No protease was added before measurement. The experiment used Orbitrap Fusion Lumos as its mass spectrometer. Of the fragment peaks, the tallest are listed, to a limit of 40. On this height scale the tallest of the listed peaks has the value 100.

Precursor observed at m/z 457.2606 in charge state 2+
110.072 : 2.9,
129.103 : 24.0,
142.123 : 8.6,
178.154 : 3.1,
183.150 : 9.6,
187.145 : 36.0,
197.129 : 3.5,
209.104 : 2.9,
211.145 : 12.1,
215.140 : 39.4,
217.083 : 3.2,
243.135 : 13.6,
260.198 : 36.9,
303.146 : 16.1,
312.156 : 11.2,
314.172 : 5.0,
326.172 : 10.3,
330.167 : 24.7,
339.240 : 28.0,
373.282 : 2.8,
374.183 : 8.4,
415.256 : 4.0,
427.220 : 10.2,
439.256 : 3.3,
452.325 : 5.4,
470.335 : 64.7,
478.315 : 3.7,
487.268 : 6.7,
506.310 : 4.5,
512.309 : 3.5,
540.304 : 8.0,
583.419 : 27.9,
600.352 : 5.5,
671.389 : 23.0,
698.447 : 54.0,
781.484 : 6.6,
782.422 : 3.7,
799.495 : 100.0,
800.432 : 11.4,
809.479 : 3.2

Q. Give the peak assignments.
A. 303.15 -> y2 +HF; 374.18 -> y3 +A; 487.27 -> y4 +I; 600.35 -> y5 +L; 671.39 -> y6 +A; 800.43 -> y7 +E; 243.14 -> b2 +LE; 314.17 -> b3 +A; 782.42 -> y7-H2O; 215.14 -> a2; 110.07 -> imm. H

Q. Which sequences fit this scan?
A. LEALIAHF
Estimated probability: 0.90
Probably mixed in: ITDLPIKL [z=2] - 260.20 -> y2; 330.17 -> b3; 373.28 -> y3; 470.34 -> y4; 540.30 -> b5; 583.42 -> y5; 698.45 -> y6; 781.48 -> b7; 799.50 -> y7